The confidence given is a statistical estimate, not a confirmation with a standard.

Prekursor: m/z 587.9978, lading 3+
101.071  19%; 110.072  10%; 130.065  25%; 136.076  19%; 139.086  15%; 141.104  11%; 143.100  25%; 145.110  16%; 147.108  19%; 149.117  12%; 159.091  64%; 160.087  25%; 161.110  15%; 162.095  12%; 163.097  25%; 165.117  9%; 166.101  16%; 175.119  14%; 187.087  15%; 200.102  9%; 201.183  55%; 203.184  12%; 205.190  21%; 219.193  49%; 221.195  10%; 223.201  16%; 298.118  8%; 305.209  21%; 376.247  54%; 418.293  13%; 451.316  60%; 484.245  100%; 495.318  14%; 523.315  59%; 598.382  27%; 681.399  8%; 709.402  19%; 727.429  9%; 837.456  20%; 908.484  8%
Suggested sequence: (itraq8)-AFWQAQQFK(itraq8)
Conf.: confident
Molecular formula: C70[13C]14H124N20[15N]2O19
Monoisotopic mass: 1760.9823 Da
Matched intensity: 39%
Bonds covered: 7 of 8
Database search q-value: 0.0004
Protein match: Transketolase (A0A3Q1FBG6)
Residues: 227-235
Fragment assignments: y(1) 451.316 | y(2) 598.382 | b(1) 376.247 | b(2) 523.315 | b(3) 709.402 | b(4) 837.456 | b(5) 908.484 | a(2) 495.318 | a(3) 681.399 | Imm-Q 101.071 | Imm-W 159.091 | whole tag 305.209

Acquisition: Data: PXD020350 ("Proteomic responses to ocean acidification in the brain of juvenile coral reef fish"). Sample organism: Acanthochromis polyacanthus. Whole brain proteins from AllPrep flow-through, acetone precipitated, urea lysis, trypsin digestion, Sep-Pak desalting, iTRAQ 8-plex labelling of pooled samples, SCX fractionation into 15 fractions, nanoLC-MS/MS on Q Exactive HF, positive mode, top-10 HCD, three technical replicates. Proteins were cut into peptides with trypsin. Tandem mass spectra were obtained on Q Exactive HF.